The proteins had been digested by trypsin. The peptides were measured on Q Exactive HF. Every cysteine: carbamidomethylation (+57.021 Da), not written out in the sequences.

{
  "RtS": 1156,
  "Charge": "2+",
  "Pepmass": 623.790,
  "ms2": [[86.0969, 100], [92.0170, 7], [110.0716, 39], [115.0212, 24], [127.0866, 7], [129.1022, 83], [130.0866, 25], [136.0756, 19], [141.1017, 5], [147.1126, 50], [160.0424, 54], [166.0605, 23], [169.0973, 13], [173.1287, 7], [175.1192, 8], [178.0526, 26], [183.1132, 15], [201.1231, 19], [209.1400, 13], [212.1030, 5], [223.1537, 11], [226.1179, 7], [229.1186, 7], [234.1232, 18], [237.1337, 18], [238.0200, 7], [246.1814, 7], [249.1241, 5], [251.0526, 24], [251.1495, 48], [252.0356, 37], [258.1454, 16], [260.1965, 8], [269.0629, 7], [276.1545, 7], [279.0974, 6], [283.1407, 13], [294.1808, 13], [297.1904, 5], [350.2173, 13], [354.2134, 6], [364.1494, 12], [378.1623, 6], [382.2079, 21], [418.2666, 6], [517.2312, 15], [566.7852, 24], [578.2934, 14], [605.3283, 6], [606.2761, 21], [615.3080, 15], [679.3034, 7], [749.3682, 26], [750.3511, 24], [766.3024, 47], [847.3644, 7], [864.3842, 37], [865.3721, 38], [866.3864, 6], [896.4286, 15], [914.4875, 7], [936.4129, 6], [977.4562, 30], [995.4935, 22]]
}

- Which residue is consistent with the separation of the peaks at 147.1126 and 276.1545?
  The gap is 129.0419, which matches glutamate (E), residue mass 129.0426.

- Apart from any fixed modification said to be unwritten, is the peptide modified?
  No, none.

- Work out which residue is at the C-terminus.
  K, that is, lysine.

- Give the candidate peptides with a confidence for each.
  VGGPAVCGGTDEK, probability 99%

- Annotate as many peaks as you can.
  147.1126 (y1 +K), 276.1545 (y2 +E), 606.2761 (y6), 766.3024 (y7 +C), 865.3721 (y8 +V), 936.4129 (y9 +A), 517.2312 (y10^2 +P), 382.2079 (b5), 130.0866 (y1-NH3), 258.1454 (y2-H2O), 847.3644 (y8-H2O), 129.1022 (a2), 354.2134 (a5), 212.1030 (internal GGP), 226.1179 (internal GPA), 283.1407 (internal GGPA)

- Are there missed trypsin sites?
  No missed cleavages.

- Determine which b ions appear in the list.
  b5.

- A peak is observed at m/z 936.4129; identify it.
  The ion at m/z 936.4129 is y9, corresponding to the last 9 residues (AVCGGTDEK), charge 1+.

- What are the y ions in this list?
  y1, y2, y6, y7, y8, y9 and y10.